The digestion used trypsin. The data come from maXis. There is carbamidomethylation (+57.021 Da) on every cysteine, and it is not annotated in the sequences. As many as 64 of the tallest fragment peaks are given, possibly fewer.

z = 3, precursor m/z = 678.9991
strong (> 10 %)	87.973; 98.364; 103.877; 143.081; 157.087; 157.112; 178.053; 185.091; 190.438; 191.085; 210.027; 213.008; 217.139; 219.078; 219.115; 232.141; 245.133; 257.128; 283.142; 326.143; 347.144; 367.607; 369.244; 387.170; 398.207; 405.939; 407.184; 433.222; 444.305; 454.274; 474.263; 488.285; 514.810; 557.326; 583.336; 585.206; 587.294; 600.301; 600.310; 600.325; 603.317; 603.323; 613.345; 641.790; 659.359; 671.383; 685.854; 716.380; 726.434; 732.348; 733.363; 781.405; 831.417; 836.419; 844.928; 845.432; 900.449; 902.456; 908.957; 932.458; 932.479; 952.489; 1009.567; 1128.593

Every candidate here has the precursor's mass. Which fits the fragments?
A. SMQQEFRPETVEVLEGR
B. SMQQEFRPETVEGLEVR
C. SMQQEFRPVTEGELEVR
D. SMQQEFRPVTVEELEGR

D - SMQQEFRPVTVEELEGR.

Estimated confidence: 0.99
Labelled peaks: a2 at 191.085 | b2 at 219.078 | y2 at 232.141 | b3 at 347.144 | internal-RPVT at 454.274 | y4 at 474.263 | y5 at 603.317 | y12(2+) at 716.380 | y6 at 732.348 | y7 at 831.417 | y14-NH3(2+) at 836.419 | y14(2+) at 844.928 | y14(2+) M+1 at 845.432 | y15-NH3(2+) at 900.449 | y15(2+) at 908.957 | y8 at 932.458 | y10 at 1128.593